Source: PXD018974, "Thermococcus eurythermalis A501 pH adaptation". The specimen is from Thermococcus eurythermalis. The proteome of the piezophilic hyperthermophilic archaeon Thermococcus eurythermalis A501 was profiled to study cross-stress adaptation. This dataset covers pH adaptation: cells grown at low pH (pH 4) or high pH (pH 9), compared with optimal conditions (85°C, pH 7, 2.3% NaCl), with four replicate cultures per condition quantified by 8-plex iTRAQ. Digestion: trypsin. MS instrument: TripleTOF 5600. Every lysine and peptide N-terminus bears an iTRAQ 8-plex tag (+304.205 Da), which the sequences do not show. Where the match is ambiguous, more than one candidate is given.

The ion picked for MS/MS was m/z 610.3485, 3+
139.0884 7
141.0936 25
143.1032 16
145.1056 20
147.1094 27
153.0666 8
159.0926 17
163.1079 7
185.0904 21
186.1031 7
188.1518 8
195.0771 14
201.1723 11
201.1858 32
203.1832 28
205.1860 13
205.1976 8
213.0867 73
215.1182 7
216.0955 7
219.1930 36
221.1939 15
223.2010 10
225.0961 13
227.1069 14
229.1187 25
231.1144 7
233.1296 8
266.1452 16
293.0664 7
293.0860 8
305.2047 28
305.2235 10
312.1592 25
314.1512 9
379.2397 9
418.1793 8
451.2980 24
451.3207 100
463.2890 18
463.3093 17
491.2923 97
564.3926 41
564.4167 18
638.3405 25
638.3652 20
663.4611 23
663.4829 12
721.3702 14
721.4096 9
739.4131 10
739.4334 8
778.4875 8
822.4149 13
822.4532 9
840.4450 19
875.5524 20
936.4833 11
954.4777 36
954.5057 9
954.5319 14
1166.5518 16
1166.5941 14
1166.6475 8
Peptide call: WFTTNPDVIK
Probability correct: 0.99
Chemical formula: C72[13C]14H133N19[15N]2O22
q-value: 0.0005
Protein match: Maltodextrin-binding protein (TEU_03495, A0A097QSP8)
Position in protein: 346-355
Observed mass: 1828.024 Da
Peaks accounted for: imm. W (159.0926), int(PDV) (312.1592), y1 (451.3207), a1 (463.2890), b1 (491.2923), y2 (564.3926), b2 (638.3652), y3 (663.4611), b3-H2O (721.4096), b3 (739.4131), y4 (778.4875), b4-H2O (822.4532), b4 (840.4450), y5 (875.5524), b5-H2O (936.4833), b5 (954.5057), b7 (1166.5941)